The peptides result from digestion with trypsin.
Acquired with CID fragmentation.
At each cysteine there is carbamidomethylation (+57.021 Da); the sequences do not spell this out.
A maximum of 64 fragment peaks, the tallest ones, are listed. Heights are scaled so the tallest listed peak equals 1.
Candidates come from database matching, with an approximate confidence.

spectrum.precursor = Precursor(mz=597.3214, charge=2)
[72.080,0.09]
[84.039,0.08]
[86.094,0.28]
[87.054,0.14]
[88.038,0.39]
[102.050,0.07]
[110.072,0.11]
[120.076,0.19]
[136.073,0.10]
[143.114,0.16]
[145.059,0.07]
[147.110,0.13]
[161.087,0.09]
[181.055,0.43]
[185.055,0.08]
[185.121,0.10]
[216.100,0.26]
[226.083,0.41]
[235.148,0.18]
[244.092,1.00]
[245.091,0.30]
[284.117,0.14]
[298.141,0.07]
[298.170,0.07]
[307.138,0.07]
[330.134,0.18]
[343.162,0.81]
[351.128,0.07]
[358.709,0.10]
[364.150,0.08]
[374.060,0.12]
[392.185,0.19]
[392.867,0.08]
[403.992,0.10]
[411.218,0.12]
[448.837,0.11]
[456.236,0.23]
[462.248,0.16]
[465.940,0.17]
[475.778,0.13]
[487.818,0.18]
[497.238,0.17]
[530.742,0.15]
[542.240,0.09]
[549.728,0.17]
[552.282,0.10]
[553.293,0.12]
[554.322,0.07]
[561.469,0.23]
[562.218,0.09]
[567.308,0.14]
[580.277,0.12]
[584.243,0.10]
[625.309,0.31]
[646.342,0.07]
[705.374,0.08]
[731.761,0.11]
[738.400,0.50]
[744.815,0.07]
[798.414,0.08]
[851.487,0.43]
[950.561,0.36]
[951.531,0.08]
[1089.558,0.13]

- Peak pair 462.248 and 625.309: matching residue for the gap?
  The interval measures 163.061 and matches tyrosine (Y), residue mass 163.063.

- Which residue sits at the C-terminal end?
  The residue is lysine (K).

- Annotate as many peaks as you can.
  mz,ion
147.110,y1
462.248,y4
625.309,y5
738.400,y6
851.487,y7
950.561,y8
475.778,y8 2+
244.092,b2
343.162,b3
456.236,b4
226.083,b2-H2O
87.054,a1
216.100,a2
72.080,imm(V)
86.094,imm(L/I)
88.038,imm(D)
136.073,imm(Y)

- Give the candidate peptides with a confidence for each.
  NEVLLYDISK (99%)

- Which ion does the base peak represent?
  The identity of the m/z 244.092 peak is b2: the first 2 residues (NE), charge 1+.

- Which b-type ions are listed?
  b2, b3 and b4.

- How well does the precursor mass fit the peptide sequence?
  m/z (calc) = 597.3243; error = -4.8 ppm.

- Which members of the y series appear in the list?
  y1, y4, y5, y6, y7 and y8.